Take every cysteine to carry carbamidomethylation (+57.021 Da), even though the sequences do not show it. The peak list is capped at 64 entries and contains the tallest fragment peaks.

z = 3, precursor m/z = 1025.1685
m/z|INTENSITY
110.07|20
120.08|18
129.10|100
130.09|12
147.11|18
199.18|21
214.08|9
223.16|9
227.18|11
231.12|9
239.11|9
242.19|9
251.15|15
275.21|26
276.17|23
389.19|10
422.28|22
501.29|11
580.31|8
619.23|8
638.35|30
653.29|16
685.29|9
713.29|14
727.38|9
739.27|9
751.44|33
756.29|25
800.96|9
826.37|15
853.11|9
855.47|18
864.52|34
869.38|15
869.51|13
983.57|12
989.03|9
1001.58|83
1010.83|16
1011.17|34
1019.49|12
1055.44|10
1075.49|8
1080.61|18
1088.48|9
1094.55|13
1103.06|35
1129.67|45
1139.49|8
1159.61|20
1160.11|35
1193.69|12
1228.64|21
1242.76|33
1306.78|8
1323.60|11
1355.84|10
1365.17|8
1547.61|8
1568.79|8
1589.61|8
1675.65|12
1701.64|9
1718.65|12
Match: (ac)-STN(deam)GDTHLGGDNFDDEIIKHLISEFKK, 99%
Stretches of unproven order: S1-H7, G9-D15, S23-E24
Marked peaks:
imm(H): 110.07
imm(F): 120.08
y1-H2O: 129.10
y1-NH3: 130.09
y1: 147.11
int(II-CO): 199.18
int(HL-CO): 223.16
int(II): 227.18
int(TH): 239.11
int(IK): 242.19
int(HL): 251.15
y2: 275.21
int(FK): 276.17
y3: 422.28
y8^2: 501.29
y5: 638.35
y6: 751.44
y7: 864.52
y8-H2O: 983.57
y8: 1001.58
precursor-NH3^3: 1019.49
y19-NH3^2: 1094.55
y19^2: 1103.06
y9: 1129.67
y20^2: 1159.61
y20^2 isotope: 1160.11
y10: 1242.76
y11: 1355.84
b15: 1589.61
b16: 1718.65

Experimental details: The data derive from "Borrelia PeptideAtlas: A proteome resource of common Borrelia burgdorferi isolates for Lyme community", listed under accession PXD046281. The sample derives from Borreliella burgdorferi. Experimental condition: run type: fraction series; strain: B31-5A4; extract: total proteome, high pH reversed-phase fractionation; fraction: fraction 6.